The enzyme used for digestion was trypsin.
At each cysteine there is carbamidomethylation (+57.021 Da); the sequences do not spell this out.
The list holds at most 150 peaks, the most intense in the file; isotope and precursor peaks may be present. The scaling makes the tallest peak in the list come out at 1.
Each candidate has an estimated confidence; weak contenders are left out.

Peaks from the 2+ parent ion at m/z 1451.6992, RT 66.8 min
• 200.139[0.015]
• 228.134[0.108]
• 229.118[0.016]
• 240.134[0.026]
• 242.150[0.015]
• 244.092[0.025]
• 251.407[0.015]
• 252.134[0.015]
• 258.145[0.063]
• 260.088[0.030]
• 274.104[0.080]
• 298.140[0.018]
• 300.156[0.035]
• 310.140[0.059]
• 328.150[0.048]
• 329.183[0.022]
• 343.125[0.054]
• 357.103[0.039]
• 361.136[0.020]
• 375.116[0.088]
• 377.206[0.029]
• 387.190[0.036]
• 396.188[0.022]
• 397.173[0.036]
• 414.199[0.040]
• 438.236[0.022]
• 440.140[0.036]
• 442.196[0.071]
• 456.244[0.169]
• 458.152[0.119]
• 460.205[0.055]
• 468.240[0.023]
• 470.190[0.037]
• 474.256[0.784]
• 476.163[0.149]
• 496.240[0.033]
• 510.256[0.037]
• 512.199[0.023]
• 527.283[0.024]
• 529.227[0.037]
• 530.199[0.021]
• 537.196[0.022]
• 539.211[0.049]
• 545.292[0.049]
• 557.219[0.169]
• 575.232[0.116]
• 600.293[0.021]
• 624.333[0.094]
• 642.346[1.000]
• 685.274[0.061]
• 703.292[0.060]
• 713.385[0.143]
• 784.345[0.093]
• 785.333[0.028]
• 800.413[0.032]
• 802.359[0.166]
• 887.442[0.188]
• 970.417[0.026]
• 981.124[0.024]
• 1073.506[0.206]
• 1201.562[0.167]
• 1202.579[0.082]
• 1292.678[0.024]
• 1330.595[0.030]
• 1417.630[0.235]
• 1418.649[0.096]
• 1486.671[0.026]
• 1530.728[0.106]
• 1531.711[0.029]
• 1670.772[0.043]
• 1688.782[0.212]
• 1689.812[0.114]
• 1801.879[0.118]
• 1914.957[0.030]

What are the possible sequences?
DSGDTVQVGEIIGTISEGAGESSAPAPTEK
How sure: 0.99

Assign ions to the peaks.
377.206 = y3, 474.256 = y4, 545.292 = y5, 642.346 = y6, 713.385 = y7, 800.413 = y8, 887.442 = y9, 1073.506 = y11, 1201.562 = y13, 1330.595 = y14, 1417.630 = y15, 1530.728 = y16, 1688.782 = y18, 1801.879 = y19, 1914.957 = y20, 260.088 = b3, 375.116 = b4, 476.163 = b5, 575.232 = b6, 703.292 = b7, 802.359 = b8, 258.145 = y2-H2O, 456.244 = y4-H2O, 527.283 = y5-H2O, 624.333 = y6-H2O, 1670.772 = y18-H2O, 357.103 = b4-H2O, 458.152 = b5-H2O, 557.219 = b6-H2O, 685.274 = b7-H2O, 784.345 = b8-H2O, 785.333 = b8-NH3, 970.417 = b10-H2O, 200.139 = int VQ-CO, 228.134 = int VQ, 240.134 = int APA, 274.104 = int GDT, 300.156 = int GEI, 310.140 = int PTE-H2O, 328.150 = int PTE, 329.183 = int TVQ, 361.136 = int SGDT, 387.190 = int ISEG, 414.199 = int QVGE, 496.240 = int PAPTE

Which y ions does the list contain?
y3, y4, y5, y6, y7, y8, y9, y11, y13, y14, y15, y16, y18, y19 and y20.